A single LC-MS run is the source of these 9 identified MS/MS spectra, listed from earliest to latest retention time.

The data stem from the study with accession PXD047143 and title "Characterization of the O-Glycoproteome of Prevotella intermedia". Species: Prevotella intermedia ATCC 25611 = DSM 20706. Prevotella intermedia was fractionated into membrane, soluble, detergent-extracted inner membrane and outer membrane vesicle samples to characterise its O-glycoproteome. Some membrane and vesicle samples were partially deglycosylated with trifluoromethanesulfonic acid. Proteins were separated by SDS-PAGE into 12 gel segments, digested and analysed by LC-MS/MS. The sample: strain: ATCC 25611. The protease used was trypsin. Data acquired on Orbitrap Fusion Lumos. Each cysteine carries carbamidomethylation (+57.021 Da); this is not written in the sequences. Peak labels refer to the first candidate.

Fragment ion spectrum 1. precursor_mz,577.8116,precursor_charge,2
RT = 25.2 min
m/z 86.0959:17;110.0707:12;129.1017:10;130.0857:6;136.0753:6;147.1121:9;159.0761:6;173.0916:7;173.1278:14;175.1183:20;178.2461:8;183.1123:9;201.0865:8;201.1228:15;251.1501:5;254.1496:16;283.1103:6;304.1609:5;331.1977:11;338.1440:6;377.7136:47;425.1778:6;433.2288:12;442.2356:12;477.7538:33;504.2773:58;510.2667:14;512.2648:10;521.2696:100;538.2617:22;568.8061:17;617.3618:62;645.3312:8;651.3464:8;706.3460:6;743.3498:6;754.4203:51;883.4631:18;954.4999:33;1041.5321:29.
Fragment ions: 521.2696: y9++, 617.3618: y5, 504.2773: y4, 754.4203: y6, 377.7136: y6++, 954.4999: y8, 477.7538: y8++, 1041.5321: y9, 538.2617: b5, 175.1183: y1, 883.4631: y7, 568.8061: precursor-H2O++, 86.0959: Imm-L/I, 254.1496: b3-H2O, 201.1228: b2, 173.1278: a2, 510.2667: a5, 433.2288: y7-H2O++, 442.2356: y7++, 110.0707: Imm-H, 512.2648: y9-H2O++, 183.1123: b2-H2O, 201.0865: internal-AE, 651.3464: b6, 173.0916: internal-AE-CO, 425.1778: internal-SAEH, 338.1440: internal-AEH, 159.0761: internal-SA, 251.1501: internal-HL, 304.1609: y2
Suggested sequence: ISAEHLSIER (0.99)
Backbone bonds with an ion: 8 of 9
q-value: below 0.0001

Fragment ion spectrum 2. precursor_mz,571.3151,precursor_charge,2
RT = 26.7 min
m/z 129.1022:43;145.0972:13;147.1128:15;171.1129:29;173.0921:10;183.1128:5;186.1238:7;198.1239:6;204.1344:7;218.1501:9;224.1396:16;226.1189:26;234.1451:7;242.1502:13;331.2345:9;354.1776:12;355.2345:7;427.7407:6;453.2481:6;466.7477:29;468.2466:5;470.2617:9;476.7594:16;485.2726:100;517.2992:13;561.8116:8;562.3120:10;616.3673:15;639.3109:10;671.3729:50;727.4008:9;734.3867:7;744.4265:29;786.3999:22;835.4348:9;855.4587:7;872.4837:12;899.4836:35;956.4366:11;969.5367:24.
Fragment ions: 485.2726: y9++, 129.1022: y1-H2O, 744.4265: y7, 171.1129: internal-VA, 226.1189: internal-PQ, 969.5367: y9, 476.7594: y9-NH3++, 616.3673: y6, 147.1128: y1, 145.0972: a2, 242.1502: a3, 517.2992: y5, 872.4837: y8, 354.1776: internal-PQQ, 173.0921: b2, 639.3109: internal-PQQVAD, 562.3120: precursor-H2O++, 218.1501: y2, 331.2345: y3, 727.4008: y7-NH3, 855.4587: y8-NH3, 427.7407: y8-H2O++, 453.2481: internal-PQQV, 198.1239: internal-PQ-CO
Suggested sequence: ATPQQVADIAK (0.99)
Backbone bonds with an ion: 8 of 10
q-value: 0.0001

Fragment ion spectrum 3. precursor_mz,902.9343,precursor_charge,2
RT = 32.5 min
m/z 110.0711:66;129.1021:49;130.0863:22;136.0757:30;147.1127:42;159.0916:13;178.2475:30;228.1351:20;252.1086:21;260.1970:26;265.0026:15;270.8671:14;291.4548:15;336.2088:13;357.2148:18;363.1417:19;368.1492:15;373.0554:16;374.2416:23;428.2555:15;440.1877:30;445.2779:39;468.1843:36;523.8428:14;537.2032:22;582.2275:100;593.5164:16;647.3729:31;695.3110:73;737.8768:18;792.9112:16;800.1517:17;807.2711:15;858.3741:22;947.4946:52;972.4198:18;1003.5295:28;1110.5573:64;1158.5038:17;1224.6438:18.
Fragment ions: 582.2275: b5, 695.3110: b6, 110.0711: Imm-H, 1110.5573: y10, 947.4946: y9, 129.1021: y1-H2O, 147.1127: y1, 445.2779: y4, 468.1843: b4, 647.3729: y6, 440.1877: a4, 136.0757: Imm-Y, 260.1970: y2, 374.2416: y3, 130.0863: y1-NH3, 858.3741: b7, 252.1086: internal-HN, 228.1351: internal-NI, 972.4198: b9, 357.2148: y3-NH3, 737.8768: y13++, 1158.5038: b10, 428.2555: y4-NH3, 159.0916: Imm-W
Suggested sequence: SDQHNIYGGWTTANIK (0.99)
Backbone bonds with an ion: 11 of 15
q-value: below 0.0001

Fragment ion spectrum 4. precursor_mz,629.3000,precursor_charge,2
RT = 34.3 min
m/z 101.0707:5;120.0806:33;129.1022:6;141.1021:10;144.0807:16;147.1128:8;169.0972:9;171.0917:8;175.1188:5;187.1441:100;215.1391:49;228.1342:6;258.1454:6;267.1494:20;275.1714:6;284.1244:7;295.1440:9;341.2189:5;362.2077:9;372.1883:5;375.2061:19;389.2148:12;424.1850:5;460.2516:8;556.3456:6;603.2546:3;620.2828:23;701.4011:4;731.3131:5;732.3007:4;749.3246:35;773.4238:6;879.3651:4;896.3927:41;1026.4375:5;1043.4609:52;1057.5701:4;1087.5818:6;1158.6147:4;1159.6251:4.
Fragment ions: 187.1441: a2, 1043.4609: y8, 215.1391: b2, 896.3927: y7, 749.3246: y6, 120.0806: Imm-F, 620.2828: y5, 267.1494: internal-FF-CO, 389.2148: y3, 362.2077: b3, 295.1440: internal-FF, 460.2516: y4, 147.1128: y1, 129.1022: y1-H2O, 258.1454: y2-NH3, 275.1714: y2, 424.1850: internal-FFE, 1026.4375: y8-NH3, 731.3131: y6-H2O, 101.0707: Imm-Q, 372.1883: y3-NH3, 879.3651: y7-NH3, 732.3007: y6-NH3, 603.2546: y5-NH3
Suggested sequence: TLFFECANQK (0.99)
Backbone bonds with an ion: 8 of 9
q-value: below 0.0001

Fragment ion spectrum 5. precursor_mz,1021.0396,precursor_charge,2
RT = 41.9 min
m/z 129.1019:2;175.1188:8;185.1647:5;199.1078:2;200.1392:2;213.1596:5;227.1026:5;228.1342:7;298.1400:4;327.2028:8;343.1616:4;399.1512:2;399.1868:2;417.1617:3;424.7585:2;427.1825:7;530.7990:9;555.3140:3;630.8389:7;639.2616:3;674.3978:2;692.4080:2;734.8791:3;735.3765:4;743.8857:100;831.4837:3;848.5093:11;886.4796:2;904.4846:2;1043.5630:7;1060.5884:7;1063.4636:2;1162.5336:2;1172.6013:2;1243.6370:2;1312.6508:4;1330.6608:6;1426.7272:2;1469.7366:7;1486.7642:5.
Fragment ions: 743.8857: y13++, 848.5093: y7, 530.7990: y9++, 327.2028: b3, 175.1188: y1, 1043.5630: y9-NH3, 1060.5884: y9, 228.1342: internal-IN, 630.8389: y11++, 427.1825: internal-PEAE, 1486.7642: y13, 185.1647: a2, 213.1596: b2, 227.1026: internal-PE, 298.1400: internal-PEA, 735.3765: y13-NH3++, 343.1616: internal-NLD, 639.2616: internal-PEAEPD, 734.8791: y13-H2O++, 555.3140: b5, 831.4837: y7-NH3, 1243.6370: y11-NH3, 200.1392: internal-IN-CO, 1172.6013: y10-NH3, 199.1078: internal-PE-CO
Suggested sequence: VINLDPEAEPDIYGAIRR (0.90)
Backbone bonds with an ion: 7 of 17
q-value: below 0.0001

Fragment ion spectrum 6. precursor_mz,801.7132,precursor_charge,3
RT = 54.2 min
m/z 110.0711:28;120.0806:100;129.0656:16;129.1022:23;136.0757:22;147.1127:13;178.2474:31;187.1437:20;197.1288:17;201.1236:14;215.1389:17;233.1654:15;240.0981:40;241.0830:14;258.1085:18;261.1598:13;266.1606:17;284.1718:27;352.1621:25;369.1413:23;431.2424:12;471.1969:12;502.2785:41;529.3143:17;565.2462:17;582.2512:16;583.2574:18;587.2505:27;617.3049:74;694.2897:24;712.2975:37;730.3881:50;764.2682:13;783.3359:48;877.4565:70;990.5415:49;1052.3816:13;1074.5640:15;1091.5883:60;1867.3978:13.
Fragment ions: 120.0806: Imm-F, 617.3049: y5, 877.4565: y7, 1091.5883: y9, 730.3881: y6, 990.5415: y8, 502.2785: y4, 240.0981: b2-H2O, 110.0711: Imm-H, 284.1718: y2, 369.1413: b3-H2O, 129.1022: y1-H2O, 187.1437: internal-IT-CO, 258.1085: b2, 215.1389: internal-IT, 197.1288: internal-IT-H2O, 266.1606: y2-H2O, 233.1654: internal-FI-CO, 1074.5640: y9-NH3, 241.0830: b2-NH3, 147.1127: y1, 261.1598: internal-FI, 1052.3816: b9, 471.1969: internal-DAFH, 431.2424: y3
Suggested sequence: EQEM(ox)TSQSDFITLFIDAFHK (0.99)
Backbone bonds with an ion: 11 of 19
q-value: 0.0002

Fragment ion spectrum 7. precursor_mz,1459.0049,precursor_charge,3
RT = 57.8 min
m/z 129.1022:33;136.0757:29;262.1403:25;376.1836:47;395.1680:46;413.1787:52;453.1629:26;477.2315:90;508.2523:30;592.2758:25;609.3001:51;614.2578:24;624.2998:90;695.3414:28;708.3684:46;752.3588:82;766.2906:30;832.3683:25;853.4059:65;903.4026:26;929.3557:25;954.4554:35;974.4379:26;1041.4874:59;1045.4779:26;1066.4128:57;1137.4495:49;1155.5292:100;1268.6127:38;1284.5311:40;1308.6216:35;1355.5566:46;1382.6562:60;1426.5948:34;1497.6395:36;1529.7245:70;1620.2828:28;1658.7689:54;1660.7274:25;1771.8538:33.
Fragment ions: 1155.5292: y11, 477.2315: y4, 624.2998: y5, 752.3588: y7, 1529.7245: y14, 853.4059: y8, 1382.6562: y13, 1041.4874: y10, 1066.4128: b9, 1658.7689: y15, 1137.4495: b10, 376.1836: y3, 1355.5566: b12, 1284.5311: b11, 1268.6127: y12, 1497.6395: b14, 954.4554: y9, 1426.5948: b13, 1771.8538: y16, 129.1022: y1-H2O, 766.2906: b7, 136.0757: Imm-Y, 695.3414: y6, 453.1629: b4, 929.3557: b8, 262.1403: y2, 614.2578: internal-PSEYH
Suggested sequence: YSSDPSEYHAFAAAYNDATTIAEKLEFNINSTTGAFTNDK (0.99)
Backbone bonds with an ion: 24 of 39
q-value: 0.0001

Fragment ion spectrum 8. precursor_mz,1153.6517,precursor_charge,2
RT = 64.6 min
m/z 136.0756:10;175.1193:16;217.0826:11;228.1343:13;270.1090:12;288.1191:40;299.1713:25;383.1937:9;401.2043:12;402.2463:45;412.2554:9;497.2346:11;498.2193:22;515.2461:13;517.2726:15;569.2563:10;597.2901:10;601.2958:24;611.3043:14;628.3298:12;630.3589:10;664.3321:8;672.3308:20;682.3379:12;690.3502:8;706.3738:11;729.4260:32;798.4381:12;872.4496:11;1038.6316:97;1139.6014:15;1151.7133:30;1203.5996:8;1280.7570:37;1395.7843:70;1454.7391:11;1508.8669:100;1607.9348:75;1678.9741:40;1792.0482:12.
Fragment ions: 1508.8669: y13, 1038.6316: y9, 1607.9348: y14, 1395.7843: y12, 402.2463: y3, 1678.9741: y15, 288.1191: b3, 1280.7570: y11, 729.4260: y6, 1151.7133: y10, 299.1713: internal-ALN, 498.2193: b5-NH3, 175.1193: y1, 517.2726: y4, 611.3043: b6-NH3, 515.2461: b5, 228.1343: internal-LN, 682.3379: b7-NH3, 628.3298: b6, 798.4381: b8, 270.1090: b3-H2O, 1792.0482: y16, 401.2043: b4, 217.0826: b2, 497.2346: b5-H2O, 630.3589: y5, 383.1937: b4-H2O, 412.2554: internal-ALNL
Suggested sequence: SEALNLAVIDELPLVVIDVQR (0.99)
Backbone bonds with an ion: 16 of 20
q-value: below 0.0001

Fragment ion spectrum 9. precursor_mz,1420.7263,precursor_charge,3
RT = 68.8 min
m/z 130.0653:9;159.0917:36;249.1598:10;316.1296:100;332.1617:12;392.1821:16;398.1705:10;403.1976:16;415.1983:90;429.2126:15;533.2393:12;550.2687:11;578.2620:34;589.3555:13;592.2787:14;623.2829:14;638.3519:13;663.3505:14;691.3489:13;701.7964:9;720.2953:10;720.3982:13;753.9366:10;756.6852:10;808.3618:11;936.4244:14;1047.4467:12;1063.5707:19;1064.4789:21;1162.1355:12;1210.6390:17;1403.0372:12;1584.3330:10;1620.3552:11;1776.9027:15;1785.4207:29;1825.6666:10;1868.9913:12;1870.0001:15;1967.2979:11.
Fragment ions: 316.1296: b2, 415.1983: b3, 159.0917: Imm-W, 578.2620: b4, 1785.4207: y32++, 1063.5707: y9, 1210.6390: y10, 403.1976: internal-PYAA, 392.1821: internal-EVY, 1776.9027: y32-NH3++, 663.3505: a5, 623.2829: internal-PYAAGY, 589.3555: y5, 720.3982: y6, 691.3489: b5, 638.3519: internal-PSPDIK, 332.1617: internal-PYA, 550.2687: a4, 1584.3330: y28++
Suggested sequence: WEVYIPYAAGYNAQQPSPDIKPFSTLIFTIEMLSIEK (0.90)
Backbone bonds with an ion: 9 of 36
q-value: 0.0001